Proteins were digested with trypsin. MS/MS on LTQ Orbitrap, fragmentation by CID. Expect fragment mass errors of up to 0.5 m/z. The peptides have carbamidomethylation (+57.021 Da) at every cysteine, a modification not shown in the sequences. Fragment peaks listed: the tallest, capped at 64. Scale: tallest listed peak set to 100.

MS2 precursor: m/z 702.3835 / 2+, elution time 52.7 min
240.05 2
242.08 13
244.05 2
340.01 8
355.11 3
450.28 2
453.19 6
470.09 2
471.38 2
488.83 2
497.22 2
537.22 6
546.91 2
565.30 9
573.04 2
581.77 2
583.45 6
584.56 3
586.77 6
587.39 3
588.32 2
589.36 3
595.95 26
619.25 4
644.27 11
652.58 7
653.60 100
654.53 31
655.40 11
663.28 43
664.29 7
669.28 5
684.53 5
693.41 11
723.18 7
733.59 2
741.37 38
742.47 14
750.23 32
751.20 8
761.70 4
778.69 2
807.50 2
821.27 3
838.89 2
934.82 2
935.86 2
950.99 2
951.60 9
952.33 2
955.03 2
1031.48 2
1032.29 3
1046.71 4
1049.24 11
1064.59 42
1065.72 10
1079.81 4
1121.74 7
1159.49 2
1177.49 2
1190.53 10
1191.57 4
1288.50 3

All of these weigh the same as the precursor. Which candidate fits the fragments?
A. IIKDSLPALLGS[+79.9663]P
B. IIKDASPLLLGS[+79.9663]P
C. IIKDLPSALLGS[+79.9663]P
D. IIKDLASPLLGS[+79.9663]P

Answer D: IIKDLASPLLGS[+79.9663]P.

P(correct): 99%
Fragment assignments: 653.60 p-H3PO4++; 663.28 y6; 1064.59 b10; 741.37 b7; 750.23 y7; 595.95 b12-H3PO4++; 742.47 b7 M+1; 242.08 y3-H3PO4; 1049.24 y10; 693.41 p-H2O++; 1190.53 b12-H3PO4; 1065.72 b10 M+1; 565.30 y6-H3PO4 or b5-H2O; 951.60 b9; 751.20 y7 M+1; 340.01 y3; 664.29 y6 M+1; 1121.74 b11; 583.45 b5; 1046.71 b10-H2O; 1191.57 b12-H3PO4 M+1; 1288.50 b12; 589.36 y11++; 1159.49 y11-H2O; 470.09 b4; 1031.48 y10-H2O